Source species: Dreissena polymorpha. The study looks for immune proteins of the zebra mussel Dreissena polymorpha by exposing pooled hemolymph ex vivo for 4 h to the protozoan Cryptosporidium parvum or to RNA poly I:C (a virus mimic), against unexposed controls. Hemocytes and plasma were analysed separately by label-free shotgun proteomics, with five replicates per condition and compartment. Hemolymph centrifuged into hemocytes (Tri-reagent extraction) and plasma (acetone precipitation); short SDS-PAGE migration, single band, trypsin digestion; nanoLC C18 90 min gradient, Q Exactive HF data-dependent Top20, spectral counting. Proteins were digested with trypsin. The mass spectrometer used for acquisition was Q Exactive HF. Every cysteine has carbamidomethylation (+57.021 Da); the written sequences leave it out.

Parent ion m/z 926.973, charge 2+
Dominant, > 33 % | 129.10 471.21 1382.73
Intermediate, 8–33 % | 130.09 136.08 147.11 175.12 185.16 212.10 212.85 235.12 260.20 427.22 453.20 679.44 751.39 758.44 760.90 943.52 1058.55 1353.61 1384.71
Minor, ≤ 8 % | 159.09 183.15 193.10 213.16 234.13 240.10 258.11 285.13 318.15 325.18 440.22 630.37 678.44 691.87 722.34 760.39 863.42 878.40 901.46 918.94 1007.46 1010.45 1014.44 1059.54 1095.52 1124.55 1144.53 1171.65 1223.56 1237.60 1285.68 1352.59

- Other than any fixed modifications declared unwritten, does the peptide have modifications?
  No.

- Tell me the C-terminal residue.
  K = lysine.

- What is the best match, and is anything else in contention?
  WFHPNIDGQGAEQLLK (very high)

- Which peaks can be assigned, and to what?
  471.21: b3+, 1382.73: y13+, 129.10: y1-H2O+, 943.52: y9+, 147.11: y1+, 453.20: b3-H2O+, 1058.55: y10+, 130.09: y1-NH3+, 751.39: y14-H2O++, 758.44: y7+, 260.20: y2+, 235.12: int(HP), 212.10: int(PN), 760.90: y14++ isotope, 1095.52: b9+, 691.87: y13++, 258.11: int(EQ), 1285.68: y12+, 440.22: int(PNID), 760.39: y14++, 1223.56: b11+, 240.10: int(EQ-H2O), 1352.59: b12+, 1171.65: y11+, 630.37: y5+, 285.13: int(FH), 159.09: immonium W

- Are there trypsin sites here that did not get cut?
  No missed sites.

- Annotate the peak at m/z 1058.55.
  m/z 1058.55: y10+, the last 10 residues (DGQGAEQLLK), charge 1+.

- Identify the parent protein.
  protein-tyrosine-phosphatase (DPMN_168457, A0A9D4F5L8), residues 30 to 45.

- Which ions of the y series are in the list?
  y1, y2, y5, y7, y9, y10, y11, y12, y13 and y14.